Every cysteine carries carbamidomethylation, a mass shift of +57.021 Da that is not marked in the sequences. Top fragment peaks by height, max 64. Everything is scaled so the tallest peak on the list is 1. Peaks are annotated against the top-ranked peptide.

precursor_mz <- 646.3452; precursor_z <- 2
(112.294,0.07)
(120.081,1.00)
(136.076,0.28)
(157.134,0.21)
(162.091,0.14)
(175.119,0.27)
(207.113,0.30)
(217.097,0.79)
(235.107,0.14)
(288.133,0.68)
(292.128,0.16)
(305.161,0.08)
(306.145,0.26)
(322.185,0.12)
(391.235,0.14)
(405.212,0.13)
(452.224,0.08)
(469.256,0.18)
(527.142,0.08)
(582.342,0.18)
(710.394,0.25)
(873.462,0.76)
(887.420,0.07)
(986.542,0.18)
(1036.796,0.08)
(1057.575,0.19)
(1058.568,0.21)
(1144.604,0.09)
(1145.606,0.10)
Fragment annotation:
120.081 immonium F
136.076 immonium Y
175.119 y1
207.113 a2
217.097 b2-H2O
235.107 b2
288.133 b3-H2O
292.128 internal YQ
305.161 y2-NH3
306.145 b3
322.185 y2
405.212 internal LYQ
452.224 y3-NH3
469.256 y3
582.342 y4
710.394 y5
873.462 y6
986.542 y7
1057.575 y8
1144.604 y9
1145.606 y9+i
Top candidate: FSALYQIFFR
Match confidence: 99%
Modified residues: none | Formula: C65H90N14O14 | Calculated mass: 1290.6761 Da | Precursor error: -0.2 ppm | Protein match: Preprotein translocase, SecY subunit (H312_00227, A0A059F5E1) | Protein positions: 237-246 | Taxon: Anncaliia algerae | Precursor neutral mass: 1290.676 Da | Order taken from the database: none

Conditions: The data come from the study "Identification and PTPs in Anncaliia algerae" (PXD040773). The sample under study is from Anncaliia algerae. Recorded for this sample: material: purified polar tubes from germinated spores; extract: sequential extract: 2.5% SDS, then 2.5% SDS with 100 mM DTT. Digestion was done with trypsin. Acquisition details: instrument Q Exactive HF, fragmentation HCD.